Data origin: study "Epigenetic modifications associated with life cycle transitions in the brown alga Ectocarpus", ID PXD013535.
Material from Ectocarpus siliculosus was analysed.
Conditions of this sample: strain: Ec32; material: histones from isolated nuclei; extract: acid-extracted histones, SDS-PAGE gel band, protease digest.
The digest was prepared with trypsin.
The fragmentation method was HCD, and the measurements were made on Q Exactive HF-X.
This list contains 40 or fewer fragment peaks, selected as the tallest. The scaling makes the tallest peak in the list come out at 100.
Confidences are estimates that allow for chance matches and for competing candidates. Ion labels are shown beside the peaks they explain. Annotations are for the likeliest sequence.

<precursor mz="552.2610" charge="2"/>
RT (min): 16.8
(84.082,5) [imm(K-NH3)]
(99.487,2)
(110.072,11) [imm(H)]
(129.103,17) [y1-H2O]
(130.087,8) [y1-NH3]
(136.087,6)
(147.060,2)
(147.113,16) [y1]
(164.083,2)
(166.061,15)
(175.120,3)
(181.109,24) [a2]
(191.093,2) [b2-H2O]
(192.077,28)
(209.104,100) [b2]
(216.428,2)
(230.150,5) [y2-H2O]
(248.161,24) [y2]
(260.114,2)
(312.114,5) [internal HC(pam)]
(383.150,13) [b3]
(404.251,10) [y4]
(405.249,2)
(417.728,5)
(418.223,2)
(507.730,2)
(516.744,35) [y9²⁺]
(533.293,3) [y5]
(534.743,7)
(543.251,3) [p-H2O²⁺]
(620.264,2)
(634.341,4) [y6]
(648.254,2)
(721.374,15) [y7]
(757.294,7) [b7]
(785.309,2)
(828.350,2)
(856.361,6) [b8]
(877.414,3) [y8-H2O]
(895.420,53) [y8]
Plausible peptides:
1. AHC(pam)STEGVTK - 0.90
Chemical formula: C44H74N14O17S | Calculated monoisotopic mass: 1102.5077 Da | Matched intensity: 80% | Bonds covered: 9 of 9 | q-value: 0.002 | Protein: Phosphoglycerate kinase (Esi_0151_0005, D8LFP9) | Position in protein: 199-208 | Organism: Ectocarpus siliculosus | Order not fixed by the main ion series: none